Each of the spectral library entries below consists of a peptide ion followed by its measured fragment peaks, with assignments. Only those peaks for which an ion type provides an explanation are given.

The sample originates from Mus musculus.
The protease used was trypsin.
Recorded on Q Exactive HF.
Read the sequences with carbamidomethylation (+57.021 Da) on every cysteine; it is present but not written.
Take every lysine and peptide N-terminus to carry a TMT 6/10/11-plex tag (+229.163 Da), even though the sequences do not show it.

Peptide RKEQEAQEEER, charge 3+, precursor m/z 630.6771
102.056  18 immonium E, 112.087  15 immonium R-NH3, 158.093  24 y1-NH3, 175.119  100 y1,
230.170  43 cleaved tag, 304.162  74 y2, 386.272  9 b1, 433.205  17 y3,
436.790  12 b3^2, 556.827  14 b5-NH3^2, 565.342  13 b5^2, 600.860  13 b6^2,
624.999  38 prec-NH3^3, 656.376  12 b7-NH3^2, 664.889  22 b7^2, 720.896  14 b8-NH3^2,
729.410  30 b8^2, 761.344  20 y6, 793.932  17 b9^2, 794.434  18 b9^2+i,
1018.442  11 y8
Confidence: 0.99

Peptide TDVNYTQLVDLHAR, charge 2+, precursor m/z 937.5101
101.072  5 immonium Q, 110.072  43 immonium H, 112.087  5 immonium R-NH3, 136.076  13 immonium Y,
158.093  7 y1-NH3, 175.119  37 y1, 209.104  10 internal HA, 230.171  100 cleaved tag,
246.157  8 y2, 251.151  14 internal LH, 303.224  8 a1, 331.218  9 b1,
366.188  9 y3-NH3, 383.216  6 y3, 446.246  56 b2, 479.274  6 y4-NH3,
496.300  59 y4, 545.315  11 b3, 659.357  23 b4, 794.426  7 a5,
822.421  12 b5, 923.471  6 b6, 1051.528  10 b7, 1378.708  7 b10,
1428.764  6 y12
Confidence: 0.99